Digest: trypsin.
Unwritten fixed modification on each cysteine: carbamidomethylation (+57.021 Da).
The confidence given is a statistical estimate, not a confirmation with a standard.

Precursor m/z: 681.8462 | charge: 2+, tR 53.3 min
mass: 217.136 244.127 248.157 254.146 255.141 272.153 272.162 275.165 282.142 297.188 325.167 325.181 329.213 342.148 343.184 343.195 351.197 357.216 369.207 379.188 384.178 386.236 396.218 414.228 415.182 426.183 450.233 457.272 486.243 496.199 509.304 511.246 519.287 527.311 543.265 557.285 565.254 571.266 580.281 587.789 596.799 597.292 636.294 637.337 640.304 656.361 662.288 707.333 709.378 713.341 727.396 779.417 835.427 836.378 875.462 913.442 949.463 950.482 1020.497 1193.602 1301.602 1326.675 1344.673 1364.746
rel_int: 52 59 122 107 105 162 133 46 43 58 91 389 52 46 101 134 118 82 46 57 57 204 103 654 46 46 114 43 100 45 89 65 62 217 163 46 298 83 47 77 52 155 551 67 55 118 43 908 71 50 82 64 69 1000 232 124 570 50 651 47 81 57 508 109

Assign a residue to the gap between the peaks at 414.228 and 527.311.
The gap is 113.083, which matches leucine or isoleucine (L/I), residue mass 113.084.

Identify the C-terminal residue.
K (lysine).

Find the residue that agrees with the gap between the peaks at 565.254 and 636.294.
The gap is 71.040, which matches alanine (A), residue mass 71.037.

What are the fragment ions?
  244.127 int TAA
  248.157 y2
  254.146 b3-H2O
  272.162 b3
  325.181 b4-H2O
  343.195 b4
  386.236 a5
  396.218 b5-H2O
  414.228 b5
  450.233 y4
  509.304 b6-H2O
  527.311 b6
  565.254 y5
  587.789 y12-H2O²⁺
  596.799 y12²⁺
  636.294 y6
  656.361 b7
  707.333 y7
  709.378 b8-H2O
  727.396 b8
  836.378 y8
  913.442 b10
  949.463 y9
  1020.497 y10

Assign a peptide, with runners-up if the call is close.
1. GLTAAIEAADAMTK (99%)